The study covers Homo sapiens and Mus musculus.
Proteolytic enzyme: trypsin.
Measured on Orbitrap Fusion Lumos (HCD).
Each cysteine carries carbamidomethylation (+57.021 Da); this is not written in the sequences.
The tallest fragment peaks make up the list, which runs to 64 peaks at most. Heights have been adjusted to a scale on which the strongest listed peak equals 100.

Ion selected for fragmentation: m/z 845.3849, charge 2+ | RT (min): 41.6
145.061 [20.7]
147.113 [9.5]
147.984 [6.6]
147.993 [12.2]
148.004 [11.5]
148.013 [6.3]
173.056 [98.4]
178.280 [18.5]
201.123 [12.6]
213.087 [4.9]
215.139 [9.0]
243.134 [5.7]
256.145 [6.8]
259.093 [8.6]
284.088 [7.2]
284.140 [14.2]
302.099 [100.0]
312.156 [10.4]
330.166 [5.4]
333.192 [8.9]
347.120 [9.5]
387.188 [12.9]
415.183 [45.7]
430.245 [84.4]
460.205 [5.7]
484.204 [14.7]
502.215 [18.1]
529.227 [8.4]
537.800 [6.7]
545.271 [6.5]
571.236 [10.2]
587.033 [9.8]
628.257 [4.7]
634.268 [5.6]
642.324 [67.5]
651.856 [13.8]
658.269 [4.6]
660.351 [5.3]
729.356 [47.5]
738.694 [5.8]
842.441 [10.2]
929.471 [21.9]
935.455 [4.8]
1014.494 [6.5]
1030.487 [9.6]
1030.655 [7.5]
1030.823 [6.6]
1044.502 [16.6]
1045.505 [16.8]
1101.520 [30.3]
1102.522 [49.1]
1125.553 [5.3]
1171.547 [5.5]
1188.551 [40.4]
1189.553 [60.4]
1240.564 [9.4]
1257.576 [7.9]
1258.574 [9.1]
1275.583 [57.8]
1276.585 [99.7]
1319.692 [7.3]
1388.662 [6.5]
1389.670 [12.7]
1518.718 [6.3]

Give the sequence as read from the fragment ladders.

The precursor, m/z 845.3849 with charge state 2+, has neutral mass 1688.755 Da.

y ions: C-terminus first, starting mass water plus a proton (19.018):
y1 147.113: +128.095 = K
y2 333.192: +186.079 = W
y3 430.245: +97.053 = P
y4 545.271: +115.026 = D
y5 642.324: +97.053 = P
y6 729.356: +87.032 = S
y7 842.441: +113.085 = L/I
y8 929.471: +87.030 = S
y9 1044.502: +115.031 = D
y10 1101.520: +57.018 = G
y11 1188.551: +87.031 = S
y12 1275.583: +87.032 = S
y13 1388.662: +113.079 = L/I
From: last y ion; to: whole peptide (MH+); difference: 301.10 = a gap, perhaps D + W

b ladder (N-terminus first), start = proton (1.007):
b(n) 173.056: +172.049 = a gap, perhaps D + G
b(n) 302.099: +129.043 = E
b(n) 415.183: +113.084 = L/I
b(n) 502.215: +87.032 = S

Partial sequence: {172.049}ELSSGDSLSPDPWK. Leu and Ile weigh the same, so both are written L.

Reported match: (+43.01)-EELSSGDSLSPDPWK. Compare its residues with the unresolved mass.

172.049 = (+43.01)-E (calculated 172.048)
Its calculated mass is 1688.753 Da, and the precursor gives 1688.755.

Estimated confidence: 90%
Fragment annotation:
* 145.061 = a1
* 147.113 = y1
* 173.056 = b1
* 201.123 = internal-LS
* 213.087 = internal-PD
* 215.139 = internal-EL-CO
* 243.134 = internal-EL
* 256.145 = internal-PW-CO
* 284.088 = b2-H2O
* 284.140 = internal-PW
* 302.099 = b2
* 312.156 = internal-ELS-H2O
* 330.166 = internal-ELS
* 333.192 = y2
* 347.120 = internal-SSGD
* 387.188 = a3
* 415.183 = b3
* 430.245 = y3
* 484.204 = b4-H2O
* 502.215 = b4
* 545.271 = y4
* 571.236 = b5-H2O
* 628.257 = b6-H2O
* 642.324 = y5
* 729.356 = y6
* 842.441 = y7
* 929.471 = y8
* 1044.502 = y9
* 1045.505 = y9 13C
* 1101.520 = y10
* 1188.551 = y11
* 1257.576 = y12-H2O
* 1258.574 = y12-H2O 13C
* 1275.583 = y12
* 1388.662 = y13